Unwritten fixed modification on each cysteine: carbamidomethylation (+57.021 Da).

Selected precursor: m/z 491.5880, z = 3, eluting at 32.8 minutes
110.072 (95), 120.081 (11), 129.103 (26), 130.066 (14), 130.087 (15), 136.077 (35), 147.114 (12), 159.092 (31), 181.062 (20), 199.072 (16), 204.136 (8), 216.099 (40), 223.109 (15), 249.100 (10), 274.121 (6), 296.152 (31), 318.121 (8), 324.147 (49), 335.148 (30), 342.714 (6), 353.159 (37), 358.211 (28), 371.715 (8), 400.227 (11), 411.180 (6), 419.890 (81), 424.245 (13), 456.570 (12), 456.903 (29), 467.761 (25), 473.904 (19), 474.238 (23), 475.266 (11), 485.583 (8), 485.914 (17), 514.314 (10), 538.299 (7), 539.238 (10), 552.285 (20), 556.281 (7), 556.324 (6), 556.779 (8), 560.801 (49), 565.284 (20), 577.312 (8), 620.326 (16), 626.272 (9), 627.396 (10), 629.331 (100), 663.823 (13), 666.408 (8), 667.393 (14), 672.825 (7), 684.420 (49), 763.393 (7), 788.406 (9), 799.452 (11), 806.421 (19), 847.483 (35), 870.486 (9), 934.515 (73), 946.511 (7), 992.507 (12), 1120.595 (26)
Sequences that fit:
#1 SQHWSYGLRPGGK (very high, 99%)
Modifications: none; Intensity explained: 76%; Backbone bonds with an ion: 10 of 12; From protein: Progonadoliberin-1 (GNRH1, P01148)
Peak labels:
- y11 2+, 629.331
- imm H, 110.072
- y11 3+, 419.890
- y9, 934.515
- internal HW, 324.147
- y7, 684.420
- y10 2+, 560.801
- b2, 216.099
- b3, 353.159
- imm Y, 136.077
- y8, 847.483
- internal HW-CO, 296.152
- imm W, 159.092
- b3-H2O, 335.148
- y4, 358.211
- y10, 1120.595
- y1-H2O, 129.103
- y9 2+, 467.761
- y10-NH3 2+, 552.285
- prec-NH3 3+, 485.914
- b2-NH3, 199.072
- y11-H2O 2+, 620.326
- y1-NH3, 130.087
- y7-NH3, 667.393
- y8 2+, 424.245
- b12 2+, 663.823
- y1, 147.114
- y5, 514.314
- y6, 627.396
- b4, 539.238
- b5, 626.272
- y2, 204.136
- prec-H2O 3+, 485.583
- internal HWS, 411.180
- internal WS, 274.121
- y7 2+, 342.714

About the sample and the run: Sampled organism(s): Homo sapiens. For these spectra the fragmentation method was HCD.